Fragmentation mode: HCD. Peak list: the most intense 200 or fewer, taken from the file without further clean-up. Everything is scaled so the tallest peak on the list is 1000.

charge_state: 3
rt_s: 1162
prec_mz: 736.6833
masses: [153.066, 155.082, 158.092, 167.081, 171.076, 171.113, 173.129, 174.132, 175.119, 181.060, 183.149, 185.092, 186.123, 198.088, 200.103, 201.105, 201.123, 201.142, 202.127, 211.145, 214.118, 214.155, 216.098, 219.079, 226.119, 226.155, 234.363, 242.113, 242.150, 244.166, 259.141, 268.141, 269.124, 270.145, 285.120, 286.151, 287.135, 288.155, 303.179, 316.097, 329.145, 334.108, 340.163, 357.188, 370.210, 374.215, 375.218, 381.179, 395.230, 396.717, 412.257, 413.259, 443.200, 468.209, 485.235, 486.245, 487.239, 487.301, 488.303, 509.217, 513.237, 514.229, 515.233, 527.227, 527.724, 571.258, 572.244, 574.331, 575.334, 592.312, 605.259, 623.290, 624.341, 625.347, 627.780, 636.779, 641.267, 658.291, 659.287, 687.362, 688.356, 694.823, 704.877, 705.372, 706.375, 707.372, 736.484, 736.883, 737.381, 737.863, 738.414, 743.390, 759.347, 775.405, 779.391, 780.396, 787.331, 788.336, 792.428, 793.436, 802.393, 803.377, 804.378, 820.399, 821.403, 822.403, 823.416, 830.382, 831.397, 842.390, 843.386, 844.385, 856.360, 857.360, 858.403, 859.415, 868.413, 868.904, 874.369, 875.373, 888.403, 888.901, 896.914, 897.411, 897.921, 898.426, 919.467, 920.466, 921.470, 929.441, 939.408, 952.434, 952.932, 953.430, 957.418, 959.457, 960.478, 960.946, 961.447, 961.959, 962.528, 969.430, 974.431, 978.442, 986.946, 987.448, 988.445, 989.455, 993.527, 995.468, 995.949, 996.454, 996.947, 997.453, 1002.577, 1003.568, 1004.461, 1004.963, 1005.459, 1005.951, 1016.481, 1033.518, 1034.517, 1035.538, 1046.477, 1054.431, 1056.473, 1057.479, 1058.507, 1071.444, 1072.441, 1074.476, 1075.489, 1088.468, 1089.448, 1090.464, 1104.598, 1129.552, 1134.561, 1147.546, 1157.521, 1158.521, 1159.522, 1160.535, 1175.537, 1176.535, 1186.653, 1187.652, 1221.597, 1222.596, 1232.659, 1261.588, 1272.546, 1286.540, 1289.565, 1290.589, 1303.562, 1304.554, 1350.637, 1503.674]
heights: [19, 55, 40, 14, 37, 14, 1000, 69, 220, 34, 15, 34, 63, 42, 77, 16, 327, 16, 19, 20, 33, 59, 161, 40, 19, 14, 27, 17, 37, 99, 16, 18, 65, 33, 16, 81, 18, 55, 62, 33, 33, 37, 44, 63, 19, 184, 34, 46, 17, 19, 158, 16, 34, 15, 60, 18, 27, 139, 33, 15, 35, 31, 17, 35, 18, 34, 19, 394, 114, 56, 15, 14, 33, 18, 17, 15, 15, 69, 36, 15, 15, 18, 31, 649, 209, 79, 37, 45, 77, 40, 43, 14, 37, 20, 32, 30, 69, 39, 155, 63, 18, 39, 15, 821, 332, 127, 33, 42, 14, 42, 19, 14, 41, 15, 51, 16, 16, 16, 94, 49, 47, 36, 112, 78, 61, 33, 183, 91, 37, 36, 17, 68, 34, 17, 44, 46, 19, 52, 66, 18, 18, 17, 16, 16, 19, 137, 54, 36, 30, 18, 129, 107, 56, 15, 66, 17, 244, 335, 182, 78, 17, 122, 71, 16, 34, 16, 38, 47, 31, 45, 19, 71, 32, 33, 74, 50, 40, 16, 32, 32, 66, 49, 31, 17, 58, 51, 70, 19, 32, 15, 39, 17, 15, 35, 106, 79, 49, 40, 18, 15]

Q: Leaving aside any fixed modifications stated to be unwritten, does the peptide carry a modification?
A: Nope.

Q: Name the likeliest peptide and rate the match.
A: SLSQGNRDESTNVDMSLAQR
Confidence: 99%
Competing matches: none close

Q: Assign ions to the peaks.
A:
175.119 y1
303.179 y2
374.215 y3
487.301 y4
574.331 y5
705.372 y6
820.399 y7
919.467 y8
1033.518 y9
1134.561 y10
1221.597 y11
1350.637 y12
868.413 y15^2+
896.914 y16^2+
960.946 y17^2+
1004.461 y18^2+
201.123 b2
288.155 b3
858.403 b8
987.448 b9
1074.476 b10
1175.537 b11
1289.565 b12
694.823 b13^2+
1503.674 b14
158.092 y1-NH3
286.151 y2-NH3
357.188 y3-NH3
687.362 y6-H2O
802.393 y7-H2O
803.377 y7-NH3
1016.481 y9-NH3
888.403 y16-NH3^2+
952.434 y17-NH3^2+
995.949 y18-NH3^2+
270.145 b3-H2O
969.430 b9-H2O
1056.473 b10-H2O
1157.521 b11-H2O
1272.546 b12-NH3
636.779 b12-NH3^2+
173.129 a2
959.457 a9
186.123 int. NV-CO
198.088 int. SQ-H2O
200.103 int. AQ
214.118 int. NV
216.098 int. SQ
219.079 int. MS
316.097 int. DMS-H2O
329.145 int. NVD
334.108 int. DMS
443.200 int. GNRD
174.132 a2 iso1
201.105 int. AQ iso1
202.127 b2 iso1
375.218 y3 iso1
488.303 y4 iso1
575.334 y5 iso1
706.375 y6 iso1
707.372 y6 iso2
804.378 y7-NH3 iso1
821.403 y7 iso1
822.403 y7 iso2
888.901 y16-NH3^2+ iso1
897.411 y16^2+ iso1
920.466 y8 iso1
921.470 y8 iso2
952.932 y17-NH3^2+ iso1
953.430 y17-NH3^2+ iso2
961.447 y17^2+ iso1
988.445 b9 iso1
989.455 b9 iso2
996.454 y18-NH3^2+ iso1
1004.963 y18^2+ iso1
1005.459 y18^2+ iso2
1034.517 y9 iso1
1057.479 b10-H2O iso1
1158.521 b11-H2O iso1
1159.522 b11-H2O iso2
1160.535 b11-H2O iso3
1176.535 b11 iso1
1222.596 y11 iso1

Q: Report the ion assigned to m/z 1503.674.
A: The peak at m/z 1503.674 is assigned to b14, which represents the first 14 residues (SLSQGNRDESTNVD), charge 1+.